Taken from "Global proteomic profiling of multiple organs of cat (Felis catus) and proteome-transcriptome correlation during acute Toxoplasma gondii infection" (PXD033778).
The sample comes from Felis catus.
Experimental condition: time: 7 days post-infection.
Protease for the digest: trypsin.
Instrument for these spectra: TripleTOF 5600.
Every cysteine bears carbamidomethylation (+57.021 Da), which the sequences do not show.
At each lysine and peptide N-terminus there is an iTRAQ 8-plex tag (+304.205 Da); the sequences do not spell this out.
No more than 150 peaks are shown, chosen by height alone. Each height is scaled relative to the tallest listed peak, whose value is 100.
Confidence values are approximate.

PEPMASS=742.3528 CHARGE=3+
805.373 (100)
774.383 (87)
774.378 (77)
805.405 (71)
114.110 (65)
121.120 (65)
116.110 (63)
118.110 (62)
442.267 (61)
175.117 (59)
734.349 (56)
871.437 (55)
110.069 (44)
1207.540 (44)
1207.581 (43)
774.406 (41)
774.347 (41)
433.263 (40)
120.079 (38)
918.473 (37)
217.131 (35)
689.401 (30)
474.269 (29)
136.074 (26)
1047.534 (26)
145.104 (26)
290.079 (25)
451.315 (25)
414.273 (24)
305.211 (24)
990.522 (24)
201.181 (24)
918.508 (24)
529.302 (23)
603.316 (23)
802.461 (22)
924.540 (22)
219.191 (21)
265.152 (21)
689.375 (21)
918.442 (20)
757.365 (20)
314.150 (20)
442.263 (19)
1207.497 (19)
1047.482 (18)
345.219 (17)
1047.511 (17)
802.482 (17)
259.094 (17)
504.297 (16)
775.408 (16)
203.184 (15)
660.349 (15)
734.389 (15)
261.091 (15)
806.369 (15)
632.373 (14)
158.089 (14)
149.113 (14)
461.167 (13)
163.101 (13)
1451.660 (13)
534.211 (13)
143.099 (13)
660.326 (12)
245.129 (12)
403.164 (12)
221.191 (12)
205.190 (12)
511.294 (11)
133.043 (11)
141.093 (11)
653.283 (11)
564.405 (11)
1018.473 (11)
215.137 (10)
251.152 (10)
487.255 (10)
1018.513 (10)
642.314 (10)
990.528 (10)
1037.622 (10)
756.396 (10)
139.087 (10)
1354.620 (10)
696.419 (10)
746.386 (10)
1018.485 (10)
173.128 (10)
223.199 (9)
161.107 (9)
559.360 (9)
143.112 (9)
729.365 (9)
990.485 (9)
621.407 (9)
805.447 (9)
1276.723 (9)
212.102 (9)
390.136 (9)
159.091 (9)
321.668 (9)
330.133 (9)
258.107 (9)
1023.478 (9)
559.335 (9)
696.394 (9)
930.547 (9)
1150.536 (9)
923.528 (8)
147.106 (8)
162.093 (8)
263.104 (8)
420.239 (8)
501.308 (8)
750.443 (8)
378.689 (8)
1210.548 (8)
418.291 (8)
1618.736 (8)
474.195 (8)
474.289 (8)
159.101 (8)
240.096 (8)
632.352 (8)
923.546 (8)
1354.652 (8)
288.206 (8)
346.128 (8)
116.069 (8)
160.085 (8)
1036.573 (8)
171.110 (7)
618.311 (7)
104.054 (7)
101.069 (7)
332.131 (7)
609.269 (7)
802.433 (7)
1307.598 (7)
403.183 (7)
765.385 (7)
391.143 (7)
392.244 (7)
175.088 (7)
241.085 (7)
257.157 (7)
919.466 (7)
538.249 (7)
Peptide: HSMNPFCEIAMEEAVR
Assignment confidence: 99%
PTMs: only the fixed ones
Elemental formula: C87[13C]7H149N26[15N]O29S3
Calculated monoisotopic mass: 2224.0382 Da
Error: -0.7 ppm
Share of listed intensity explained: 44%
Bond coverage: 14 of 15
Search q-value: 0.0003
From protein: Electron transfer flavoprotein subunit beta (Etfb, M3VZA6)
Precursor neutral mass: 2224.037 Da
Order not shown by the fragments: A14-V15
Explained peaks: Imm-M (104.054); Imm-H (110.069); reporter (114.110); reporter (116.110); reporter (118.110); reporter (121.120); Imm-C(cam) (133.043); y1-NH3 (158.089); y1 (175.117); y2-NH3 (257.157); b2^2+ (265.152); cleaved tag (305.211); b3-H2O^2+ (321.668); y3 (345.219); b4-H2O^2+ (378.689); int. CEI (403.164); a1 (414.273); b1 (442.267); int. AMEE (461.167); y4 (474.269); a2 (501.308); b2-H2O (511.294); b2 (529.302); y5 (603.316); a3 (632.352); b3 (660.349); y6 (734.349); a4 (746.386); b4-NH3 (757.365); y13-H2O^2+ (774.347); b4 (774.383); y7 (805.373); y7 isotope (806.369); b5 (871.437); y8 (918.473); b6 (1018.513); y9 (1047.511); y10 (1207.540); b8 (1307.598); y11 (1354.620); y12 (1451.660)